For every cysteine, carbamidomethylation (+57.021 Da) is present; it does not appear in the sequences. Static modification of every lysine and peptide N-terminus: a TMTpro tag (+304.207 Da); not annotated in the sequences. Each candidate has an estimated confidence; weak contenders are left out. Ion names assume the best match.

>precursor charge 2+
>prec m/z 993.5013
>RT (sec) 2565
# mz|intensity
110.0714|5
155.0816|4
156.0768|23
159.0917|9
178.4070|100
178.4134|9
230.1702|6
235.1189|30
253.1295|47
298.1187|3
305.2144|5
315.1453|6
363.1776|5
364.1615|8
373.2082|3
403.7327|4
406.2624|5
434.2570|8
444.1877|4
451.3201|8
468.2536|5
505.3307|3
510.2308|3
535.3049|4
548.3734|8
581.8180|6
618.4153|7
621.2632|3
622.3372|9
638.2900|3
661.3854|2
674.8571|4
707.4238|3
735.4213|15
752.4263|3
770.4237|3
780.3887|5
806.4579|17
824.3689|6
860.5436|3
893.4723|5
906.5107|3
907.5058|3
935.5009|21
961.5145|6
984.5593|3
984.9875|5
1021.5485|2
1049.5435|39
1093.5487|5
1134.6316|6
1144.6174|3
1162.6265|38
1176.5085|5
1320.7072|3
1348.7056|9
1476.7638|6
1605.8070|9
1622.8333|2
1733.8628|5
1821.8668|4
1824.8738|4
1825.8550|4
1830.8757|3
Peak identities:
ion	m/z
y1 +H	156.08
y2 +P	253.13
y4 +EQ	510.23
y5 +Q	638.29
y6 +W	824.37
b1 +E	434.26
b2 +T	535.30
b3 +S	622.34
b4 +L	735.42
b5 +A	806.46
b6 +E	935.50
b7 +N	1049.54
b8 +I	1162.63
b9 +W	1348.71
b10 +Q	1476.76
b11 +E	1605.81
b12 +Q	1733.86
y2-H2O	235.12
y3-H2O	363.18
y3-NH3	364.16
y5-NH3	621.26
b8-H2O	1144.62
a1	406.26
a4	707.42
a6	907.51
a7	1021.55
a8	1134.63
a9	1320.71
precursor-NH3(2+)	984.99
WQ internal	315.15
TSLA internal	373.21
WQE internal	444.19
H immonium	110.07
W immonium	159.09
tag ion	305.21
Possible sequences:
* ETSLAENIWQEQPH, probability 99%
Modifications: only the fixed ones
Formula: C81[13C]7H133N21[15N]2O29
Calculated mass: 1984.9815 Da
Error: +3.3 ppm
Matched intensity: 62%
Bonds covered: 13 of 13
From protein: Mitotic checkpoint serine/threonine-protein kinase BUB1 beta (BUB1B, O60566)
Residues: 507-520
Order not fixed by the main ion series: none

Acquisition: The sample was obtained from Homo sapiens. Experimental condition: strain: HCT116; material: cell lysate; extract: soluble fraction after 48-58 °C heat gradient; multiplexed treatments: water control, O-acetyl-ADP-ribose, ADP-ribose, nicotinamide, NAD, AMP (1 mM each). The peptides come from proteins digested with trypsin. Instrument: Orbitrap Fusion Lumos, HCD.